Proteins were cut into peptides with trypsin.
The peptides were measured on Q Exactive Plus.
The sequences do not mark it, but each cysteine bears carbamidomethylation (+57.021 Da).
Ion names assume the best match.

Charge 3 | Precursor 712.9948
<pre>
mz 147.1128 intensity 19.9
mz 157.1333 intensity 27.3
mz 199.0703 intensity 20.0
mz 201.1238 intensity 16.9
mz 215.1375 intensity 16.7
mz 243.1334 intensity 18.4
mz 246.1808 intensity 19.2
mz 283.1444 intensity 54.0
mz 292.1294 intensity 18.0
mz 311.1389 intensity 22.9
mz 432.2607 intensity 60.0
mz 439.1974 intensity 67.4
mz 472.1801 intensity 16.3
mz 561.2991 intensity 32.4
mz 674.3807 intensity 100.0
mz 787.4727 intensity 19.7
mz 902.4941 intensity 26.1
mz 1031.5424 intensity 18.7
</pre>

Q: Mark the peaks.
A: [(147.1128, "y1 +K"), (246.1808, "y2 +V"), (432.2607, "y3 +W"), (561.2991, "y4 +E"), (674.3807, "y5 +L"), (787.4727, "y6 +I"), (902.4941, "y7 +D"), (1031.5424, "y8 +E"), (311.1389, "b2 +FY"), (439.1974, "b3 +Q"), (283.1444, "a2"), (215.1375, "internal LE-CO"), (243.1334, "internal LE"), (292.1294, "internal YQ")]

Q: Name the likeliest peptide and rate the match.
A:
- FYQYSQECEDILEWVK (prob. 0.90)

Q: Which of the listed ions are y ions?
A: y1, y2, y3, y4, y5, y6, y7 and y8.